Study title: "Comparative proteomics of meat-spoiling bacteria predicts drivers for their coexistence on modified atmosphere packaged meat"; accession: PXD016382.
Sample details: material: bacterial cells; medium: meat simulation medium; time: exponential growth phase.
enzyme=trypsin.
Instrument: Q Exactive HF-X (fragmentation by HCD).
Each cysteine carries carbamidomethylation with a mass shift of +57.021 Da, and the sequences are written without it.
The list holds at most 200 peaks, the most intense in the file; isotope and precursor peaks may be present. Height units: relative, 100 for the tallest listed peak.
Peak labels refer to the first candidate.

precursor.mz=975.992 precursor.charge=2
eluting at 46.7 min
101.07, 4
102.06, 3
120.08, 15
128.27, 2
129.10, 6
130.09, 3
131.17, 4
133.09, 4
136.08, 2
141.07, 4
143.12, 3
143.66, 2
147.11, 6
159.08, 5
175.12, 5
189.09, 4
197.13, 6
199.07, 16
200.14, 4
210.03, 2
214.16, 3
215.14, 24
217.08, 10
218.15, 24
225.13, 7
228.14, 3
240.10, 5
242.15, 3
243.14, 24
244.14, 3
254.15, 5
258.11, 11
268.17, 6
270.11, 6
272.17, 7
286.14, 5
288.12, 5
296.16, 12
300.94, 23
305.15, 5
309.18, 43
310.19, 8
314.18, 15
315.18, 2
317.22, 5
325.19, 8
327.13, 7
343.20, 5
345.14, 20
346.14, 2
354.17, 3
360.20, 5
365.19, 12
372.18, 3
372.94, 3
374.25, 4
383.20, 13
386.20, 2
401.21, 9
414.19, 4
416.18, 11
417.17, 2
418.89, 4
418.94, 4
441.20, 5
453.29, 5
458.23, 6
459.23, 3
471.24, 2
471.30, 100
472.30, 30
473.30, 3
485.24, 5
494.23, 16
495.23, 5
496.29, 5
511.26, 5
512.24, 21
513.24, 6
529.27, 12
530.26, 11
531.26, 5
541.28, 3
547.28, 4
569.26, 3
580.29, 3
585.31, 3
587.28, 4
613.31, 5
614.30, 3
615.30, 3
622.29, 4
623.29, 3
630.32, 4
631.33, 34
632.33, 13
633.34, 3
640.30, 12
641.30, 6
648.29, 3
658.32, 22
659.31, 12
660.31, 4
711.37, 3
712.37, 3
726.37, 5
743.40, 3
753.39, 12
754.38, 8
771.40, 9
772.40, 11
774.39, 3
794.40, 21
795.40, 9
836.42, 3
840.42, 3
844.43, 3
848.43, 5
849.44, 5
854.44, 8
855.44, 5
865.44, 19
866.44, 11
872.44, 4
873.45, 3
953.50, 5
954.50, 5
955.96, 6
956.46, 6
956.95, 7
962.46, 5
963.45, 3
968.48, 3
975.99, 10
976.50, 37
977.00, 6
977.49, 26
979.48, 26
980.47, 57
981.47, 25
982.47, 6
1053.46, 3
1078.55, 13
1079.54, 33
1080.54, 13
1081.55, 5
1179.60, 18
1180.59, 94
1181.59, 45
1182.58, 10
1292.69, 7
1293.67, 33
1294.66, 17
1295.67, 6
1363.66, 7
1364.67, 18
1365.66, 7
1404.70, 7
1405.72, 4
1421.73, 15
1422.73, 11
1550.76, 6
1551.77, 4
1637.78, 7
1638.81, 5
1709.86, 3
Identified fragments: 147.11: y(1), 218.15: y(2), 317.22: y(3), 374.25: y(4), 471.30: y(5), 631.33: y(6), 794.40: y(7), 865.44: y(8), 980.47: y(9), 1079.54: y(10), 1180.59: y(11), 1293.67: y(12), 1421.73: y(13), 711.37: y(13) 2+, 1550.76: y(14), 1637.78: y(15), 243.14: b(2), 314.18: b(3), 401.21: b(4), 530.26: b(5), 658.32: b(6), 771.40: b(7), 872.44: b(8), 129.10: y(1)-H2O, 130.09: y(1)-NH3, 200.14: y(2)-H2O, 614.30: y(6)-NH3, 963.45: y(9)-NH3, 1404.70: y(13)-NH3, 225.13: b(2)-H2O, 296.16: b(3)-H2O, 383.20: b(4)-H2O, 512.24: b(5)-H2O, 640.30: b(6)-H2O, 753.39: b(7)-H2O, 754.38: b(7)-NH3, 854.44: b(8)-H2O, 953.50: b(9)-H2O, 102.06: a(1), 215.14: a(2), 630.32: a(6), 975.99: p 2+, 141.07: int. AS-H2O, 159.08: int. AS, 189.09: int. SE-CO, 199.07: int. SE-H2O, 214.16: int. QI-CO, 217.08: int. SE, 228.14: int. GVA, 240.10: int. EQ-H2O, 242.15: int. QI, 254.15: int. PGV, 258.11: int. EQ, 270.11: int. ASE-H2O, 286.14: int. VN(deam)A, 288.12: int. ASE, 325.19: int. PGVA, 327.13: int. SEQ-H2O, 343.20: int. QIT, 345.14: int. SEQ, 414.19: int. CPGV, 416.18: int. ASEQ, 458.23: int. SEQI, 101.07: imm. Q, 136.08: imm. Y, 244.14: b(2) 13C, 315.18: b(3) 13C, 459.23: int. SEQI 13C, 472.30: y(5) 13C, 473.30: y(5) 13C2, 513.24: b(5)-H2O 13C, 531.26: b(5) 13C, 632.33: y(6) 13C, 633.34: y(6) 13C2, 795.40: y(7) 13C, 855.44: b(8)-H2O 13C, 866.44: y(8) 13C, 873.45: b(8) 13C, 954.50: b(9)-H2O 13C, 981.47: y(9) 13C, 982.47: y(9) 13C2, 1080.54: y(10) 13C, 1081.55: y(10) 13C2, 1181.59: y(11) 13C, 1182.58: y(11) 13C2, 1422.73: y(13) 13C, 1551.77: y(14) 13C
Call: ELASEQITVN(deam)AYCPGVAK (0.99)
PTMs: deamidation on N10
Explained intensity: 66%
Cleavages seen: 16 of 17
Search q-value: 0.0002
Observed mass: 1949.969 Da